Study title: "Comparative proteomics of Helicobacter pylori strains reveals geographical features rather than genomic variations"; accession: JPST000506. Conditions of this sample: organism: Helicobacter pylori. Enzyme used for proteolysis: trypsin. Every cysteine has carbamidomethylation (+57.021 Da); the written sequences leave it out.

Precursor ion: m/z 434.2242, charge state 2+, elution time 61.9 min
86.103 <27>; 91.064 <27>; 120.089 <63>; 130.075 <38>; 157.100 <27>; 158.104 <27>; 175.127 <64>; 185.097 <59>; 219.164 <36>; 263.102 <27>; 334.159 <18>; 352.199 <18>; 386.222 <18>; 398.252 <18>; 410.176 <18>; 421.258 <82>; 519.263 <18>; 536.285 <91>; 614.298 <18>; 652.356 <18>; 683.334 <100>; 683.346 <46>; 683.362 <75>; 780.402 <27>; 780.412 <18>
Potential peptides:
1. SPFDFVR, 99%
Modifications: none
Precursor mass error: +6.0 ppm
Intensity explained: 38%
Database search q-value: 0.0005
Order not shown by the fragments: F5-R7
Ions assigned: 421.258 y3 +FVR | 536.285 y4 +D | 683.346 y5 +F | 780.402 y6 +P | 185.097 b2 +SP | 519.263 y4-NH3 | 157.100 a2 | 410.176 internal FDF